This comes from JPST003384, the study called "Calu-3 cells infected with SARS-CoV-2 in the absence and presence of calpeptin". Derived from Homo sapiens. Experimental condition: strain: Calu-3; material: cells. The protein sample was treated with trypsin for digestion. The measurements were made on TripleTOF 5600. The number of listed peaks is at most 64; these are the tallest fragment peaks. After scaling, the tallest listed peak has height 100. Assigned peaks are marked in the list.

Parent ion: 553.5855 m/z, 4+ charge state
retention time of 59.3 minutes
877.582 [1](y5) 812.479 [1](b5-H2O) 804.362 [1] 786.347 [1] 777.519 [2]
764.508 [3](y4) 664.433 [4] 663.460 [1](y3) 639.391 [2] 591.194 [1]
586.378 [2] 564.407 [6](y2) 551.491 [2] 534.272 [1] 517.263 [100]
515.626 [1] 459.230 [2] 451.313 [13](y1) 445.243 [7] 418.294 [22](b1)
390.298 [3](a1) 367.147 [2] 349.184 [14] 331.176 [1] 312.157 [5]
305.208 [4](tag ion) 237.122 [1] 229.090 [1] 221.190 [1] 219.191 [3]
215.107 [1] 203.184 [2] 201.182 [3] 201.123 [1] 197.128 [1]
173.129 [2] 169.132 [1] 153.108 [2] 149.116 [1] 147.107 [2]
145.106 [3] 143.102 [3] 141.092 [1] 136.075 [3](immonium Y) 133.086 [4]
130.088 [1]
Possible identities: {"[+304.2054]-IPVDTYNNILTVLK[+304.2054]": "90%"}
PTMs: an iTRAQ 8-plex tag on the N-terminus and an iTRAQ 8-plex tag on K14; Calculated monoisotopic mass: 2210.3136 Da; Share of listed intensity explained: 25%; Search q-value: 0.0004; Source protein: Vacuolar protein sorting-associated protein 35 (VPS35, Q96QK1); Species: Homo sapiens